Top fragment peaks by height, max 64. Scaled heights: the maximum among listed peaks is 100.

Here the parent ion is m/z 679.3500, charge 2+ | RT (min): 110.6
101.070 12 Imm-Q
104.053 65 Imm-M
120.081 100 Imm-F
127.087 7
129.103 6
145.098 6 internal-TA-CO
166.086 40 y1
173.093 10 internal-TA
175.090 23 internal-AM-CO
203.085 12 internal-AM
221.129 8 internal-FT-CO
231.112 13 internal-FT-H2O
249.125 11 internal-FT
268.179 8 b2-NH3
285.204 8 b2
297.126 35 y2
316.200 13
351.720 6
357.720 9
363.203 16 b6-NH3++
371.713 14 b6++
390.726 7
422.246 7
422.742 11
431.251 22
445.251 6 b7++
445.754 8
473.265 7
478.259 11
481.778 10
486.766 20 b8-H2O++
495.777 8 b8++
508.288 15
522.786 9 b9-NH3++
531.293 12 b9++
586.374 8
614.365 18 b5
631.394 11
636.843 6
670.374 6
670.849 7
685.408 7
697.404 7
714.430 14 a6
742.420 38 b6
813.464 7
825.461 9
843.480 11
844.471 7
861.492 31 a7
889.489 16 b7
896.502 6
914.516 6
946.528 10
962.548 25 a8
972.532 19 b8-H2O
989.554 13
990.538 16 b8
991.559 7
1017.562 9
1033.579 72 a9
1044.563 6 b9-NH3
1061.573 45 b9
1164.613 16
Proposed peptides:
#1 KRISEQFTAMF: confident, 99%
Modifications: none
Mass error: -0.4 ppm

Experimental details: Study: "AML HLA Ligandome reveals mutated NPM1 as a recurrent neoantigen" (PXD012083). This one is from Homo sapiens. Conditions of this sample: material: peripheral blood mononuclear cells; clinical group: acute myeloid leukemia; extract: HLA-bound peptides (immunoprecipitation). The samples were not digested with a protease. Fragmentation | HCD.